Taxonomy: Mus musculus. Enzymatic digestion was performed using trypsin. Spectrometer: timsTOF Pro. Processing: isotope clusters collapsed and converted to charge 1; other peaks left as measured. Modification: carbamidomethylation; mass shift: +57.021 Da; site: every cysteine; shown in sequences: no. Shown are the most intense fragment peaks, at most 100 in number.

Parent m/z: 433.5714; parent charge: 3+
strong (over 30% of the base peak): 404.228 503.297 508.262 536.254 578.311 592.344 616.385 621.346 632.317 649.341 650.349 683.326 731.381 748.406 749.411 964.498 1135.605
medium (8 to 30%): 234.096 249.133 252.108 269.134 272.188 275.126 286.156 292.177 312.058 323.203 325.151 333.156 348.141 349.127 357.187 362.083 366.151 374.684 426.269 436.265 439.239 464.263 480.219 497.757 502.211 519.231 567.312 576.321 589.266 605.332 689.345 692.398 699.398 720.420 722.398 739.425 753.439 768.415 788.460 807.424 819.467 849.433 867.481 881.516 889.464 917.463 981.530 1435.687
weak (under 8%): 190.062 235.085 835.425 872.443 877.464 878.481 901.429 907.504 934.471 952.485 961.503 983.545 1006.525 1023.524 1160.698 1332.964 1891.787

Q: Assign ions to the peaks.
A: 404.23 (y3 +WAK), 503.30 (y4 +V), 616.39 (y5 +L), 753.44 (y6 +H), 867.48 (y7 +N), 981.53 (y8 +N), 576.32 (y10²⁺ +GL), 683.33 (b6), 964.50 (y8-NH3), 333.16 (b6-H2O²⁺), 877.46 (b8-H2O), 439.24 (b8-H2O²⁺)

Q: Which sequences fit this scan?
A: FGLNNHLVWAK (confident, 99%)

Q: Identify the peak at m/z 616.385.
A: The peak at m/z 616.385 is the ion y5, which here means the last 5 residues (LVWAK), charge 1+.

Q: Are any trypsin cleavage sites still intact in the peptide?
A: None present.